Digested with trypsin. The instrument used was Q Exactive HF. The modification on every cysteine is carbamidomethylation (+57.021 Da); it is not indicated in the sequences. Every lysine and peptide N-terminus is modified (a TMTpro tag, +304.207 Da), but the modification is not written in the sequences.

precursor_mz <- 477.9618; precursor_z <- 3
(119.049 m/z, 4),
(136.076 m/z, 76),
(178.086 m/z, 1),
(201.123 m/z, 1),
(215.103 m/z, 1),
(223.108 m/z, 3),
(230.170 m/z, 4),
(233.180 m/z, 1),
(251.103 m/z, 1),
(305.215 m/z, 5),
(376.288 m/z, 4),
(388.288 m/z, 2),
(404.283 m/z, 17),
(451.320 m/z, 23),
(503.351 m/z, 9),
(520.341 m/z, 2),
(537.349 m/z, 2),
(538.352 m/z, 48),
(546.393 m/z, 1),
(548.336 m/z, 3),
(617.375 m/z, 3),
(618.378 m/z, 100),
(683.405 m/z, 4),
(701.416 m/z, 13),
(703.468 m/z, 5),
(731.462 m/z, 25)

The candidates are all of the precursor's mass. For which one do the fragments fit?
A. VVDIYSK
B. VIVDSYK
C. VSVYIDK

A fits best.

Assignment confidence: 99%
Peak assignments: immonium Y (136.076), VD internal (215.103), YS-CO internal (223.108), YS internal (251.103), intact tag (305.215), a1+ (376.288), b1+ (404.283), y1+ (451.320), b2+ (503.351), y2-H2O+ (520.341), y2+ (538.352), b3+ (618.378), y3-H2O+ (683.405), y3+ (701.416), a4+ (703.468), b4+ (731.462)